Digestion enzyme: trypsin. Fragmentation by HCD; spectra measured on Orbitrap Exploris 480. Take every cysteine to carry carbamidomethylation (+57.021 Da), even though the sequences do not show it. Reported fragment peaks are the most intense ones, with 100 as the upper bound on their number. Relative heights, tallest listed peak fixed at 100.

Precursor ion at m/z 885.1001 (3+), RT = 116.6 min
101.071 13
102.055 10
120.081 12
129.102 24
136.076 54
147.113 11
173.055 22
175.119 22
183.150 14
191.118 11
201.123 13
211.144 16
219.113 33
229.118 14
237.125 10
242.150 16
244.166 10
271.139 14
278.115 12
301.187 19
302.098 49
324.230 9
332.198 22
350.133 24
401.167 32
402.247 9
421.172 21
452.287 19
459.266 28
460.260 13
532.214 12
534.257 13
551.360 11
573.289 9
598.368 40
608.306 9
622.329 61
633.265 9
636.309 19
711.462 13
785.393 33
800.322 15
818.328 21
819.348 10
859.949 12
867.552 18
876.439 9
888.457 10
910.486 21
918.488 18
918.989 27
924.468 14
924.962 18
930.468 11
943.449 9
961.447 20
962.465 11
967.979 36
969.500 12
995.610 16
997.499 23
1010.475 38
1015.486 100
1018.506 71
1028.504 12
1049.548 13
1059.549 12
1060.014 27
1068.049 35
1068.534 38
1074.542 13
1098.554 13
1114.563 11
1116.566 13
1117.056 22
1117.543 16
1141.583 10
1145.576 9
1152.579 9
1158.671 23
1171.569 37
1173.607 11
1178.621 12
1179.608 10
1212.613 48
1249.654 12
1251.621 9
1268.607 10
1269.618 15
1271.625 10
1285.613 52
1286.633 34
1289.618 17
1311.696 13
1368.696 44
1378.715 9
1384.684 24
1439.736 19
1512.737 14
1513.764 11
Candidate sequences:
#1 GDEVMTGQPLLQVNGVETYYGNIR (99%)
Modifications: none | Calculated mass: 2652.2854 Da | Precursor mass error: -2.6 ppm | Backbone bonds with an ion: 17 of 23 | Order not fixed by the main ion series: G1-D2, G7-Q8, P9-L11, E17-T18, N22-I23
Ion assignments: 101.071 = immonium Q, 102.055 = immonium E, 136.076 = immonium Y, 173.055 = b2+, 175.119 = y1+, 271.139 = int VNG, 302.098 = b3+, 324.230 = int PLL, 401.167 = b4+, 402.247 = y3+, 452.287 = int QPLL, 459.266 = y4+, 532.214 = b5+, 622.329 = y5+, 633.265 = b6+, 785.393 = y6+, 800.322 = b8-H2O+, 818.328 = b8+, 918.488 = y16++, 918.989 = y16++ M+1, 1010.475 = b10-H2O+, 1015.486 = y8+, 1114.563 = y9+, 1171.569 = y10+, 1251.621 = b12-H2O+, 1268.607 = y11-NH3+, 1269.618 = b12+, 1285.613 = y11+, 1289.618 = y23-H2O++, 1368.696 = b13+, 1384.684 = y12+, 1512.737 = y13+
Probably co-isolated: AFLAGVNTSSLVETFSK [z=2] - 147.113 = y1+, 219.113 = b2+, 332.198 = b3+, 910.486 = y8+, 1212.613 = y11+, 1439.736 = y14+